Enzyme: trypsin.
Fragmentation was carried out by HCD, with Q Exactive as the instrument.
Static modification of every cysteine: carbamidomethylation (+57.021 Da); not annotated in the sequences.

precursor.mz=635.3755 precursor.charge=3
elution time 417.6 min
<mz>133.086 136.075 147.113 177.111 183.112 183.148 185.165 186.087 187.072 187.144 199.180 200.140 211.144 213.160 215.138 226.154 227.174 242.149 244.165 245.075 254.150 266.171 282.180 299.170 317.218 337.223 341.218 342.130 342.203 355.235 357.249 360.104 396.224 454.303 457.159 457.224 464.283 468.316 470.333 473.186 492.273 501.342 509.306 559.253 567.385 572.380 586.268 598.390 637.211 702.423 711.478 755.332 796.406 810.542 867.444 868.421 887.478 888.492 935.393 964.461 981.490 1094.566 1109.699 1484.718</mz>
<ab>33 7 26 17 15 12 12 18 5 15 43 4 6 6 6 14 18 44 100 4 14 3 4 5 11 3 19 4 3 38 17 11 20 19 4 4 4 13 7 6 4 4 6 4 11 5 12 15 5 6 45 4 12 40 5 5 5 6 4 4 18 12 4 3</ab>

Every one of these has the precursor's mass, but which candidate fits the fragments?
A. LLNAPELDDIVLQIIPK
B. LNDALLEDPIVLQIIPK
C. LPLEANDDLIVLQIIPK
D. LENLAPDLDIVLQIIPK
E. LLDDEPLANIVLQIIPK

E, peptide LLDDEPLANIVLQIIPK. Matched fragment ions of the b and y series: 12 for A, 9 for B, 11 for C, 9 for D and 15 for E.

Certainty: 0.99
Annotation:
- y1, 147.11
- internal-PL-CO, 183.15
- internal-IV-CO, 185.17
- internal-AN, 186.09
- a2, 199.18
- internal-PL, 211.14
- internal-IV, 213.16
- y2-H2O, 226.15
- b2, 227.17
- internal-LQ, 242.15
- y2, 244.17
- internal-DE, 245.08
- internal-PLA, 282.18
- internal-LAN, 299.17
- internal-VLQ, 341.22
- internal-DEP, 342.13
- b3, 342.20
- internal-LQI, 355.24
- y3, 357.25
- internal-DDE, 360.10
- internal-PLAN, 396.22
- internal-IVLQ, 454.30
- internal-DDEP, 457.16
- b4, 457.22
- internal-LQII, 468.32
- y4, 470.33
- internal-LDDE, 473.19
- internal-PLANI, 509.31
- b5, 586.27
- y5, 598.39
- y6, 711.48
- b7, 796.41
- y7, 810.54
- b8, 867.44
- b9-NH3, 964.46
- b9, 981.49
- b10, 1094.57